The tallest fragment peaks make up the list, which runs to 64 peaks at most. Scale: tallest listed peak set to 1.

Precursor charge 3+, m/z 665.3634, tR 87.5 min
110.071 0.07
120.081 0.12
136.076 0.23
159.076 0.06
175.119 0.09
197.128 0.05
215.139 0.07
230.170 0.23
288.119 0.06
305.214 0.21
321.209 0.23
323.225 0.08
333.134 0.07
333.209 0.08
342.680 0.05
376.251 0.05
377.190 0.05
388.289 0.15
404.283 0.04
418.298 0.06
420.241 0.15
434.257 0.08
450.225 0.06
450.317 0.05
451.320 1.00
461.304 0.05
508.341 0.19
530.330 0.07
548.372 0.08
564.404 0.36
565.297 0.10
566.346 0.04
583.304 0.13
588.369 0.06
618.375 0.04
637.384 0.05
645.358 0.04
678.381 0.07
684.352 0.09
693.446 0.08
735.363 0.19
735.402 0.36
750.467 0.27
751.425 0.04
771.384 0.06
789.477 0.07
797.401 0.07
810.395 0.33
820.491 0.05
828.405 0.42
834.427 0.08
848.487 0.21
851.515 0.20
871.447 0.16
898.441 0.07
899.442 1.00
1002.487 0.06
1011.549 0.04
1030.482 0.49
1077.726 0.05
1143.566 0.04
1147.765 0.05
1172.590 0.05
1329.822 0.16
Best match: [TMTpro]-DYTSGAMLTGELK[TMTpro] (firm, 99%)
Precursor mass error: -0.2 ppm
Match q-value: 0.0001
Taxon: Mus musculus
Peak labels: {"136.08": "immonium Y", "159.08": "internal TG", "197.13": "internal LT-H2O", "215.14": "internal LT", "288.12": "internal TGE", "305.21": "intact tag", "420.24": "b1", "451.32": "y1", "564.40": "y2", "565.30": "b2-H2O", "583.30": "b2", "684.35": "b3", "693.45": "y3", "750.47": "y4", "771.38": "b4", "810.40": "b5-H2O", "828.41": "b5", "851.52": "y5", "871.45": "a6", "899.44": "b6", "1002.49": "a7", "1030.48": "b7", "1143.57": "b8"}
Further peaks fit a co-eluting peptide: [TMTpro]-EMLGLYTENEGK[TMTpro], charge 3, m/z 664.69; its peaks: y2 508.34, y3 637.38, b3 678.38, b4 735.40, y4 751.43, b5 848.49, b6 1011.55

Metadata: In terms of species, the sample is from Mus musculus. The proteins were cleaved with trypsin. Tandem mass spectra were obtained on Orbitrap Fusion Lumos.